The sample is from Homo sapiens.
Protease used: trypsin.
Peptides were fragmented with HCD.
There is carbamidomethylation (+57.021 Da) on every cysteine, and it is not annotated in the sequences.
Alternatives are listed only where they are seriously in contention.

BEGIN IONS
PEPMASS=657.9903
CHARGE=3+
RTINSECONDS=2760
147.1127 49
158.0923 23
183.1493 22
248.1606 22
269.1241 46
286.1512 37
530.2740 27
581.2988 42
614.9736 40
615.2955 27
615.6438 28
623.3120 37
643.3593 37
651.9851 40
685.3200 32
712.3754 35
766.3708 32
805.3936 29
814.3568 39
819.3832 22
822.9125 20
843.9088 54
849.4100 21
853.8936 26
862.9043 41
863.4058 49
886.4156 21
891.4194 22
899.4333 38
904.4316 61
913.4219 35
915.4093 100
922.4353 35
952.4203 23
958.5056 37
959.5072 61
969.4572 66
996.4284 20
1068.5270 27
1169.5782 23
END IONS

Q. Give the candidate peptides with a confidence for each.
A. {"ERPFICTVCNRGFSTK": "secure, 99%"}

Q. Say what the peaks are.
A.
147.11  y1
248.16  y2
969.46  y8
1068.53  y9
1169.58  y10
843.91  y14++
614.97  y15+++
286.15  b2
530.27  b4
643.36  b5
904.43  b7
819.38  b13++
862.90  b14++
913.42  b15++
269.12  b2-NH3
853.89  b14-H2O++
651.99  prec-H2O+++
863.41  b14++ iso1